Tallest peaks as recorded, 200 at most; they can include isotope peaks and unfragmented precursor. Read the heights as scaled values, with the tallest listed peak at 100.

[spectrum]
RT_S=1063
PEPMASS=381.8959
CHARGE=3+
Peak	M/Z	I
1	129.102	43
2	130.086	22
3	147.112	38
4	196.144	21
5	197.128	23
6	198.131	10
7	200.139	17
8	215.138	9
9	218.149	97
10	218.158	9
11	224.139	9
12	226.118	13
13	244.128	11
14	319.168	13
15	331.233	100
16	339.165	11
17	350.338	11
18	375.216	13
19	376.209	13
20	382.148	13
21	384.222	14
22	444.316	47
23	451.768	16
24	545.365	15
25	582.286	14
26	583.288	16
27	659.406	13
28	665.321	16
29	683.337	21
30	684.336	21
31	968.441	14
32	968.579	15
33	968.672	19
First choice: QIDKNTLIAK 0.99
Modified residues: none; Elemental formula: C50H90N14O16; Mass error: -0.0 ppm; Matched intensity: 69%; From protein: Uncharacterized protein (SS50377_16285, V6LHF3); Organism: Spironucleus salmonicida; Observed mass: 1142.666 Da; Residues the ladder does not order: Q1-I2, D3-K4
Fragment ions: 129.102 = y1-H2O | 130.086 = y1-NH3 | 147.112 = y1 | 197.128 = internal TL-H2O | 200.139 = y2-H2O | 215.138 = internal TL | 218.149 = y2 | 224.139 = b2-H2O | 244.128 = internal DK | 331.233 = y3 | 339.165 = b3-H2O | 444.316 = y4 | 451.768 = y8^2 | 545.365 = y5 | 582.286 = b5-NH3 | 659.406 = y6 | 683.337 = b6-NH3

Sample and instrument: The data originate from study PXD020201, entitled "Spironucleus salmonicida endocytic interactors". The sample comes from Spironucleus salmonicida. The study looks at the endocytic system of Giardia lamblia and related metamonads, including clathrin heavy chain (CHC) and light chain across lineages. For Spironucleus salmonicida, HA-tagged CHC interactors were identified by native (non-cross-linked) co-immunoprecipitation, with co-IPs from non-transgenic wild-type parasites as controls. Conditions of this sample: extract: native anti-HA co-immunoprecipitation eluate. The digest was prepared with trypsin. Instrument used: Orbitrap Fusion Lumos.